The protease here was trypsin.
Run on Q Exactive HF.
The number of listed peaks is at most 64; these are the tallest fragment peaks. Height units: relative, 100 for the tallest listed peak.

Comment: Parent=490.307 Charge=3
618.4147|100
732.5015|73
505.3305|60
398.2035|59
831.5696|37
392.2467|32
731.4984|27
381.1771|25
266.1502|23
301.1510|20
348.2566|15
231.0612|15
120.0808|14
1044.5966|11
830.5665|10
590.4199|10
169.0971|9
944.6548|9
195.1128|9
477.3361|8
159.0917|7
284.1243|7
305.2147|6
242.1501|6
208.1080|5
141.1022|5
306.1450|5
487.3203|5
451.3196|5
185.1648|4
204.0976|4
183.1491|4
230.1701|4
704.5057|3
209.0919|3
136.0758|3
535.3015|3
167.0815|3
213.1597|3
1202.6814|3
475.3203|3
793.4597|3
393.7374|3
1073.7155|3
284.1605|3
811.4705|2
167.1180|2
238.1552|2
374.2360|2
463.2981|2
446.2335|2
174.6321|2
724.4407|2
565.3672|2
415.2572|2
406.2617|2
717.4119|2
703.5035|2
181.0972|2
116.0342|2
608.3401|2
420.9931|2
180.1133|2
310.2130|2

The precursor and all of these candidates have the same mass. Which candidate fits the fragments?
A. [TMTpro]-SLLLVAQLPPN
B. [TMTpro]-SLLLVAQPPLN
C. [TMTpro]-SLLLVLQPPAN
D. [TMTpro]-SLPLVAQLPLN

Final answer: C, [TMTpro]-SLLLVLQPPAN.

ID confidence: confident, 99%
What each peak is:
204.10: y2
301.15: y3
398.20: y4
392.25: b1
505.33: b2
618.41: b3
731.50: b4
830.57: b5
116.03: y1-NH3
284.12: y3-NH3
381.18: y4-NH3
487.32: b2-H2O
477.34: a2
590.42: a3
703.50: a4
141.10: int. PA-CO
167.12: int. PP-CO
169.10: int. PA
185.16: int. LV-CO
195.11: int. PP
213.16: int. LV
242.15: int. LQ
266.15: int. PPA
305.21: whole tag